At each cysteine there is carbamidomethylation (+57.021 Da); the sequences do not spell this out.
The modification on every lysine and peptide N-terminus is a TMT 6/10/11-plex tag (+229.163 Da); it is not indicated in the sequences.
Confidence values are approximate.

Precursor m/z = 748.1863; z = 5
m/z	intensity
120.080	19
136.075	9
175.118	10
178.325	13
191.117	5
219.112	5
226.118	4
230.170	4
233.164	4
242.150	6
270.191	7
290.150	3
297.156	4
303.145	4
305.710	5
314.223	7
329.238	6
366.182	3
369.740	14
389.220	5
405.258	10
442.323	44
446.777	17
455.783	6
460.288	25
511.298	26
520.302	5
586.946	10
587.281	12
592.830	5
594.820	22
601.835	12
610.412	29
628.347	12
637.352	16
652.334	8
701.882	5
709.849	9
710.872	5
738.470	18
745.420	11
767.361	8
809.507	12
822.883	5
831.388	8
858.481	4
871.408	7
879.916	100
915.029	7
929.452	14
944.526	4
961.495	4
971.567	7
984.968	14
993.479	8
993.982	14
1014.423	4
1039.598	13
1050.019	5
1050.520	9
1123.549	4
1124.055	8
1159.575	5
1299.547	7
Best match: VLPAQATEYAFAFIQVPQDDDARTDAVDSVVR (very strong, 99%)
Mass error: +0.1 ppm; Share of listed intensity explained: 71%; Backbone bonds with an ion: 20 of 31; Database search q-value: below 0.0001; Protein's organism: Homo sapiens; Precursor neutral mass: 3735.895 Da
Peak identities:
175.118  y1
460.288  y4
745.420  y7
961.495  y9
594.820  y11++
652.334  y12++
709.849  y13++
767.361  y14++
831.388  y15++
879.916  y16++
586.946  y16+++
929.452  y17++
993.479  y18++
1050.019  y19++
1123.549  y20++
329.238  b1
442.323  b2
610.412  b4
738.470  b5
809.507  b6
1039.598  b8
822.883  y15-NH3++
871.408  y16-NH3++
984.968  y18-NH3++
191.117  int. AF-CO
219.112  int. AF
226.118  int. PQ
242.150  int. IQ
290.150  int. AFA
297.156  int. PAQ
366.182  int. FAF
389.220  int. FIQ
120.080  Imm-F
136.075  Imm-Y
230.170  tag ion
587.281  y16+++ M+1
993.982  y18++ M+1
1050.520  y19++ M+1
1124.055  y20++ M+1

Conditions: Sample source (organism): Homo sapiens. Recorded for this sample: material: cultured cells. The protease used was trypsin. Setup: Orbitrap Fusion Lumos, HCD.